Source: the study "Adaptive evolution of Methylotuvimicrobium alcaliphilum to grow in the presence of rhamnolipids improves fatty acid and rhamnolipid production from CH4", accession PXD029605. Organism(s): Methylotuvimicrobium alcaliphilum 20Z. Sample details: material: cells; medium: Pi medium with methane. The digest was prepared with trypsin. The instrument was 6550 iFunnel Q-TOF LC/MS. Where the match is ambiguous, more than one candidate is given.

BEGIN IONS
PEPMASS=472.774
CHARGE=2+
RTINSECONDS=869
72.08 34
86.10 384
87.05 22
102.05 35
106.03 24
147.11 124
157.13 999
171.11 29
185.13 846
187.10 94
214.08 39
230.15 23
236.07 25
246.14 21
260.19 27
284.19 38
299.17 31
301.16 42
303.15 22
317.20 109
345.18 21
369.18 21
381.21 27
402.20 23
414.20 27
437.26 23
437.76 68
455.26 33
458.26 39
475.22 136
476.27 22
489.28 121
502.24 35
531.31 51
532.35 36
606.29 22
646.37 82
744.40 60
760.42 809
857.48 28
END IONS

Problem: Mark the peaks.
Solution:
m/z 147.11: y1 +K
m/z 260.19: y2 +I
m/z 646.37: y6
m/z 760.42: y7 +N
m/z 437.26: y8^2+ +L
m/z 185.13: b2 +AL
m/z 299.17: b3 +N
m/z 414.20: b4 +D
m/z 157.13: a2
m/z 171.11: internal-IG
m/z 284.19: internal-IGI
m/z 86.10: imm(L/I)

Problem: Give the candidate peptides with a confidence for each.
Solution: ALNDTIGIK
Chance of being right: 99%

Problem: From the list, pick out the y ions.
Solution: y1, y2, y6, y7 and y8.

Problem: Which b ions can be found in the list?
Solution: b2, b3 and b4.